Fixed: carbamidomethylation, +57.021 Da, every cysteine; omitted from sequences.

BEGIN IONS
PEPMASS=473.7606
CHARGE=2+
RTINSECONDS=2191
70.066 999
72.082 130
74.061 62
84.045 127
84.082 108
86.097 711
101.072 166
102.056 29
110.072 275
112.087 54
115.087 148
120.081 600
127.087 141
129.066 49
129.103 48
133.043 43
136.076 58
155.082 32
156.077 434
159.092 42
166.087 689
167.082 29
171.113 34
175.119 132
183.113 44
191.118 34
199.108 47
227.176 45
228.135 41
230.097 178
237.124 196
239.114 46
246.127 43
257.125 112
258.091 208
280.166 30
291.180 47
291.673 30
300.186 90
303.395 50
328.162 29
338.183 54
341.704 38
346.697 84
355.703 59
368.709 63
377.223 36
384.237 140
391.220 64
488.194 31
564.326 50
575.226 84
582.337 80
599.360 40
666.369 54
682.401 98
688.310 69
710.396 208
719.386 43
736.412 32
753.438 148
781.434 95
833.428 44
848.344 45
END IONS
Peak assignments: 166.087: y1 +F, 237.124: y2 +A, 719.386: y6, 833.428: y7 +N, 228.135: b2 +LN, 384.237: b3 +R, 582.337: b5 +PT, 291.673: b5^2+, 710.396: b6 +Q, 355.703: b6^2+, 781.434: b7 +A, 391.220: b7^2+, 564.326: b5-H2O, 346.697: b6-H2O^2+, 682.401: a6, 753.438: a7, 171.113: int. PT-CO, 199.108: int. PT, 70.066: imm(P), 74.061: imm(T), 84.045: imm(Q-NH3), 86.097: imm(L/I), 101.072: imm(Q), 112.087: imm(R-NH3), 120.081: imm(F)
ID: LNRPTQAF [98%]
Modifications: none | Share of listed intensity explained: 60% | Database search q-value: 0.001 | Observed mass: 945.507 Da | Termini: one end was not made by the enzyme

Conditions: Species sampled: Methanococcus maripaludis. Cell pellets lysed in urea/thiourea, reduced with DTT, alkylated with iodoacetamide, trypsin digested, ZipTip C18 desalted; nanoLC on Acclaim PepMap C18 with label-free DDA on a Q Exactive HF via NanoMate. Recorded for this sample: strain: JJ (DSM 2067); genome: CP026606; material: cells; medium: McSe medium. The protease used was trypsin. Dissociation method: HCD.